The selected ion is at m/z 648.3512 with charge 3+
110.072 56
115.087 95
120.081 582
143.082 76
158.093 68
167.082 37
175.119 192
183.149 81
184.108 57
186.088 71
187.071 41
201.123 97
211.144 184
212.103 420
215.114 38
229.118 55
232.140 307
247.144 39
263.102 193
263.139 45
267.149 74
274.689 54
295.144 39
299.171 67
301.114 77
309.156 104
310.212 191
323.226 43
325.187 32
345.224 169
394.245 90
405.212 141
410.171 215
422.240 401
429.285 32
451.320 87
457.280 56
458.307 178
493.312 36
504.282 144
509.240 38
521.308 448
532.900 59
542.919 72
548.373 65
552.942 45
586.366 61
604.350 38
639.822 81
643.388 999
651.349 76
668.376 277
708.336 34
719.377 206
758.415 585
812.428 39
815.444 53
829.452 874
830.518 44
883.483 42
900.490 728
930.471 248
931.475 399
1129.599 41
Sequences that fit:
#1 PNPLVFFDIAADGQLLGR (0.99)
Mods: none; Elemental formula: C90H139N23O25; Explained intensity: 88%; Backbone bonds with an ion: 16 of 17; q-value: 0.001; From protein: Peptidyl-prolyl cis-trans isomerase (PPIA, A0A9F2QTF1); Location: 2-19; Observed mass: 1942.032 Da; Order taken from the database: P1-N2
Peak assignments: y1 (175.119), y2 (232.140), y3 (345.224), y4 (458.307), y5 (586.366), y6 (643.388), y7 (758.415), y8 (829.452), y9 (900.490), b2 (212.103), b3 (309.156), b4 (422.240), b5 (521.308), b6 (668.376), b7 (815.444), b8 (930.471), y1-NH3 (158.093), y2-NH3 (215.114), y8-NH3 (812.428), b4-NH3 (405.212), b5-NH3 (504.282), b6-NH3 (651.349), a2 (184.108), a4 (394.245), a5 (493.312), internal AA-CO (115.087), internal AA (143.082), internal PL-CO (183.149), internal GQ (186.088), internal AD (187.071), internal DI-CO (201.123), internal PL (211.144), internal DI (229.118), internal VF (247.144), internal FD (263.102), internal FF-CO (267.149), internal FF (295.144), internal GQL (299.171), internal DGQ (301.114), internal PLV (310.212), internal NPL (325.187), internal FFD (410.171), internal PLVF (457.280), internal VFFD (509.240), internal PLVFF (604.350), internal PLVFFD (719.377), imm. F (120.081)

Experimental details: Sample organism: Python bivittatus. Conditions of this sample: material: heart ventricle tissue; mixed: pooled feeding timepoints (TMT multiplex). The proteins were cleaved with trypsin. Data acquired on Q Exactive HF-X. Fragments with a clear isotope pattern were recalculated as singly charged ions.